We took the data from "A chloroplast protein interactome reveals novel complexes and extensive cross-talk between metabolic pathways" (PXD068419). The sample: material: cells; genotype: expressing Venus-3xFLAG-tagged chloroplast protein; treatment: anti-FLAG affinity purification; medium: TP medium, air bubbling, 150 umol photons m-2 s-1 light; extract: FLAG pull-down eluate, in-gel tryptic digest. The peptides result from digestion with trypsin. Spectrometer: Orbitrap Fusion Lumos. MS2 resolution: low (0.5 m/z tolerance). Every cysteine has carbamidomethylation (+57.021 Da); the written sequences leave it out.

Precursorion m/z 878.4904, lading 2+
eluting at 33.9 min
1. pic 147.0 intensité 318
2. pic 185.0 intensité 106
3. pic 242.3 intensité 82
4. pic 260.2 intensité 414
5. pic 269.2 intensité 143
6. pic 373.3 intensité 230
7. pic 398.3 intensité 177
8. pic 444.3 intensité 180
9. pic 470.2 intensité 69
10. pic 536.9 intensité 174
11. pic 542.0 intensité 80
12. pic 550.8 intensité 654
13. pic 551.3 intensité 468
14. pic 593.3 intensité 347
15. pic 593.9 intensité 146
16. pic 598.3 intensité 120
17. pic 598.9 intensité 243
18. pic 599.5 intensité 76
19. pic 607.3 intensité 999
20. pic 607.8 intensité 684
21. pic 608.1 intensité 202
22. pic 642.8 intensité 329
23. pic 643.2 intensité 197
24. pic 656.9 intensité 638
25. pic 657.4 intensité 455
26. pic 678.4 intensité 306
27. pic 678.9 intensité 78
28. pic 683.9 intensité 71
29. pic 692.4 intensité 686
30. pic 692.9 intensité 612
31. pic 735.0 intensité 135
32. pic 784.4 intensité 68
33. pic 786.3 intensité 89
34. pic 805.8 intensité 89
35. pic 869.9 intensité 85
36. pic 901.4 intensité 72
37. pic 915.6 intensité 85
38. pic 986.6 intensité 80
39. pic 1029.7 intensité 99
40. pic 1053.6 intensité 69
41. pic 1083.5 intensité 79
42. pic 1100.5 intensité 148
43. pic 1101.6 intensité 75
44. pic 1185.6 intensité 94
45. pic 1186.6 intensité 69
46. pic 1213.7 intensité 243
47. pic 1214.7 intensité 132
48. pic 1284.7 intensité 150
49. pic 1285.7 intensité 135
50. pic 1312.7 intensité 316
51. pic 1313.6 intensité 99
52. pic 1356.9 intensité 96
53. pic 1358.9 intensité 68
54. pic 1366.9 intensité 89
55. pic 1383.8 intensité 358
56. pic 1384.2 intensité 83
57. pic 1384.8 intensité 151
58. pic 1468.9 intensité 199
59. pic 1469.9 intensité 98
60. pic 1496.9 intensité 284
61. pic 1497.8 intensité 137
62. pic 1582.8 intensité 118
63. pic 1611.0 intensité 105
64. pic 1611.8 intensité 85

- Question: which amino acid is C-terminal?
  K (lysine).

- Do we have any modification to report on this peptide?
  No modifications to list.

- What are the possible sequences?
  PGNEAEFRQALVALLK, confident

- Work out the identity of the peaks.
  147.0 -> y1; 242.3 -> y2-H2O; 260.2 -> y2; 269.2 -> b3; 373.3 -> y3; 398.3 -> b4; 444.3 -> y4; 550.8 -> b10++; 598.3 -> b6; 607.3 -> b11++; 656.9 -> b12++; 692.4 -> b13++; 901.4 -> b8; 1029.7 -> b9; 1083.5 -> b10-NH3; 1100.5 -> b10; 1101.6 -> b10 isotope; 1213.7 -> b11; 1214.7 -> b11 isotope; 1284.7 -> a12; 1312.7 -> b12; 1313.6 -> b12 isotope; 1358.9 -> y12; 1383.8 -> b13; 1496.9 -> b14; 1497.8 -> b14 isotope

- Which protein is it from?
  Nucleoplasmin-like domain-containing protein (CHLRE_12g551050v5, A0A2K3D658), residues 310 to 325.

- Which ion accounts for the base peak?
  The peak at m/z 607.3 is the ion b11++, which here means the first 11 residues (PGNEAEFRQAL), charge 2+.